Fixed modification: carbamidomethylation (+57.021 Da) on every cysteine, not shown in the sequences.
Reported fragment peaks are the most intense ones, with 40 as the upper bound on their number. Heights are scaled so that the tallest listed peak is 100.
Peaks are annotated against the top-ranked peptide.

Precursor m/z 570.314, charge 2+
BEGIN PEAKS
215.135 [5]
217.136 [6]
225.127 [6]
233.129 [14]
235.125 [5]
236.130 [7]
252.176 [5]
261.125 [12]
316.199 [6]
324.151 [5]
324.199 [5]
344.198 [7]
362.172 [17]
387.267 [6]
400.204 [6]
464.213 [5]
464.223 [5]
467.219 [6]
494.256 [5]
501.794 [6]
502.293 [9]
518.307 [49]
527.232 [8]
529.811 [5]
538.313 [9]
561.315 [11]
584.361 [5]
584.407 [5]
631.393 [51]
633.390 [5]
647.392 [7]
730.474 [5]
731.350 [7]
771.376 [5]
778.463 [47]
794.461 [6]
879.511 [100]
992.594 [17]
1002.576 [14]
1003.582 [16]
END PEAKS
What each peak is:
mz,ion
387.267,y3 +LVR
518.307,y4 +M
631.393,y5 +L
316.199,y5++
778.463,y6 +F
879.511,y7 +T
992.594,y8 +L
261.125,b2 +M(+15.99)L
362.172,b3 +T
233.129,a2
561.315,precursor-H2O++
344.198,int MLV
Putative peptide: M(+15.99)LTFLMLVR (firm, 99%)
Mods: oxidation on M1
Monoisotopic mass: 1138.6243 Da
Bond coverage: 6 of 8
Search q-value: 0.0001
Protein: Cullin-associated NEDD8-dissociated protein 1 (CAND1, Q86VP6)
Residues: 1121-1129
Observed mass: 1138.613 Da
Order taken from the database: L7-R9

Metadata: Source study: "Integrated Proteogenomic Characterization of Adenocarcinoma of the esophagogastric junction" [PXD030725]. Taxon: Homo sapiens. Recorded for this sample: material: esophagogastric junction tissue. The proteins were cleaved with trypsin. Source instrument: autoflex.